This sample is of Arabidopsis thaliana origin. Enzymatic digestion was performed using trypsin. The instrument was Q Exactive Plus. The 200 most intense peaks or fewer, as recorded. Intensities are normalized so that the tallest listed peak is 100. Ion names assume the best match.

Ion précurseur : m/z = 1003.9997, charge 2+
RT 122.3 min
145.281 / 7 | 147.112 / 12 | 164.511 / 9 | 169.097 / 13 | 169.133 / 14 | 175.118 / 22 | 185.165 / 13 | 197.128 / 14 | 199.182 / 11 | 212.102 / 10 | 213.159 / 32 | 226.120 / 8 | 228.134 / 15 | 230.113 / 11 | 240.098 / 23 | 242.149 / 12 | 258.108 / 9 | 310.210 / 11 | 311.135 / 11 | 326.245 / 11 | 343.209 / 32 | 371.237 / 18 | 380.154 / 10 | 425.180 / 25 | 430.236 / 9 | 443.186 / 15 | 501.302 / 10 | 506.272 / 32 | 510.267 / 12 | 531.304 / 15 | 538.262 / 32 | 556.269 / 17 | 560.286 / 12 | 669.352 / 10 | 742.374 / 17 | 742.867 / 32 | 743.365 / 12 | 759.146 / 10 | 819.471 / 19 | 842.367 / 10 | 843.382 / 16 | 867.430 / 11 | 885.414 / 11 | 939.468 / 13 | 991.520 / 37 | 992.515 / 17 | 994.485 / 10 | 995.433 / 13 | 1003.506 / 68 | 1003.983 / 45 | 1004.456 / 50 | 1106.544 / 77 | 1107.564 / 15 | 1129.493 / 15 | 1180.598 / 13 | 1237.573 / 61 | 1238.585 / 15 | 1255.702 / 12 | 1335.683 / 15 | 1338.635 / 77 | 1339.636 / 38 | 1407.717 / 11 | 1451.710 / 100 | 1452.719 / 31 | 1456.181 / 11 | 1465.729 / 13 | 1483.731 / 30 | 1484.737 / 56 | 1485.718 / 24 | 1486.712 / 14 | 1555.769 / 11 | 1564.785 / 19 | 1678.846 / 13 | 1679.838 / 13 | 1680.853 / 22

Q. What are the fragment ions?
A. y1 +R = 175.118; y3 +PA = 343.209; y4 +Y = 506.272; y7 +TLV = 819.471; y9 +GD = 991.520; y10 +N[+0.9840] = 1106.544; y11 +M = 1237.573; y12 +T = 1338.635; y13 +L = 1451.710; y14 +I = 1564.785; y15 +N = 1678.846; y17^2 +QA = 939.468; b2 +EQ = 258.108; b4 +AN = 443.186; b5 +I = 556.269; b6 +L = 669.352; b2-H2O = 240.098; b3-H2O = 311.135; b4-H2O = 425.180; b5-H2O = 538.262; b14-H2O = 1483.731; a2 = 230.113; int. PA = 169.097; int. LV-CO = 185.165; int. LV = 213.159; int. NI = 228.134; y9+i = 992.515; y11+i = 1238.585; y12+i = 1339.636; y13+i = 1452.719; y15+i = 1679.838; y15+2i = 1680.853

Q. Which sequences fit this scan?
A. EQANILTMN[+0.9840]GDTLVYPAR
Reliability: 0.99

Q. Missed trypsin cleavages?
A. Zero.

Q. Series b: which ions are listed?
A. b2, b4, b5 and b6.

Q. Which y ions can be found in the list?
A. y1, y3, y4, y7, y9, y10, y11, y12, y13, y14, y15 and y17.